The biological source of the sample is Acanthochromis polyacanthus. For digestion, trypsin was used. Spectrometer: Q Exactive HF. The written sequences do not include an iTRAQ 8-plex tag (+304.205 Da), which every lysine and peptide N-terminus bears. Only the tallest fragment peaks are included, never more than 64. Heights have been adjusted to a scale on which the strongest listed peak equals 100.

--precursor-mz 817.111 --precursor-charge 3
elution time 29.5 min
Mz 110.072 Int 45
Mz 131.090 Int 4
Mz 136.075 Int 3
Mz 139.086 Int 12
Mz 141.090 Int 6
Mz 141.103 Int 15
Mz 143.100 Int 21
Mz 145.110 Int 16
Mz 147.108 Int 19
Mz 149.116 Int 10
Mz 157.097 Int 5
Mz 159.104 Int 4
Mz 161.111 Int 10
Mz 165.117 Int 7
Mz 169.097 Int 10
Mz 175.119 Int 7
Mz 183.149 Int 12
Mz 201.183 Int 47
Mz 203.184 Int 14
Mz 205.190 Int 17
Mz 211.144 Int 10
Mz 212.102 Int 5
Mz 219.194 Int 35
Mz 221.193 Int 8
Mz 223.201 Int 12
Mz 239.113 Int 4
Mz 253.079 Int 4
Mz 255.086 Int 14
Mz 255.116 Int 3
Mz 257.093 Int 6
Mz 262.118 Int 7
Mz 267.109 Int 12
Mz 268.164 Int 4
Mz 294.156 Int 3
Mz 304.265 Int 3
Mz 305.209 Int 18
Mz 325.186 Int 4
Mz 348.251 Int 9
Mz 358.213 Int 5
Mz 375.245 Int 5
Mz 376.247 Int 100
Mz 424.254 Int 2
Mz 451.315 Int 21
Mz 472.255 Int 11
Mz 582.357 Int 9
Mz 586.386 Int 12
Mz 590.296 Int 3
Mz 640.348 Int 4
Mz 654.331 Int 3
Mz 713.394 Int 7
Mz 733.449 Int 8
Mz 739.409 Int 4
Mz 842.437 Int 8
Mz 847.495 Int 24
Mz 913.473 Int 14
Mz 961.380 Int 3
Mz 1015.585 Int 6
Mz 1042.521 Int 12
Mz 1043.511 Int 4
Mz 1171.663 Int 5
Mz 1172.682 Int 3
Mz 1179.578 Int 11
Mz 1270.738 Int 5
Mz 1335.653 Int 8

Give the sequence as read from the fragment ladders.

The precursor ion (m/z 817.111, charge 3+) has a neutral mass of 2448.311 Da.

From the C-terminus, the y series, with water plus one proton (19.018) as its origin:
y1 451.315: +432.297 = K(+304.21)
y2 582.357: +131.042 = M
y3 713.394: +131.037 = M
y4 842.437: +129.043 = E
y5 913.473: +71.036 = A
y6 1042.521: +129.048 = E
y7 1179.578: +137.057 = H
y9 1335.653: +156.075 = a gap that could be G + V
Going from the last y ion to the whole peptide (MH+): 1113.67 = a stretch of undetermined residues

Series: b; read from: N-terminus; start: a proton (1.007):
b1 376.247: +375.240 = A with the terminal +304.21
b3 586.386: +210.139 = a gap that could be L/I + P
b4 733.449: +147.063 = F
b5 847.495: +114.046 = N
b7 1015.585: +168.090 = a gap that could be A + P
b9 1171.663: +156.078 = a gap that could be G + V
b10 1270.738: +99.075 = V

b 1015.585 plus y 1335.653 differs from the neutral mass plus two protons by 99.09 = V
b 1171.663 plus y 1335.653 differs from the neutral mass plus two protons by 56.99 = G

Together the steps give A{210.139}FN{168.090}VGVHEAEMMK, with each open stretch written as its mass.

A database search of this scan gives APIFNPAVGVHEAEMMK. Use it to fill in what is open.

210.139: PI, 210.137 by calculation
168.090: PA, 168.090 by calculation
Peptide mass: 2448.312 Da (calculated).

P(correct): 0.99
Explained peaks: 110.07 = H immonium; 157.10 = int. VG; 169.10 = int. PA; 183.15 = int. PI-CO; 211.14 = int. PI; 212.10 = int. NP; 239.11 = int. HE-CO; 262.12 = int. FN; 267.11 = int. HE; 268.16 = int. PAV; 294.16 = int. GVH; 305.21 = tag ion; 325.19 = int. PAVG; 348.25 = a_1; 358.21 = int. PIF; 376.25 = b_1; 424.25 = int. PAVGV; 451.32 = y_1; 472.26 = int. PIFN; 582.36 = y_2; 586.39 = b_3; 590.30 = y_7²⁺; 713.39 = y_3; 733.45 = b_4; 842.44 = y_4; 847.50 = b_5; 913.47 = y_5; 1015.59 = b_7; 1042.52 = y_6; 1171.66 = b_9; 1179.58 = y_7; 1270.74 = b_10; 1335.65 = y_9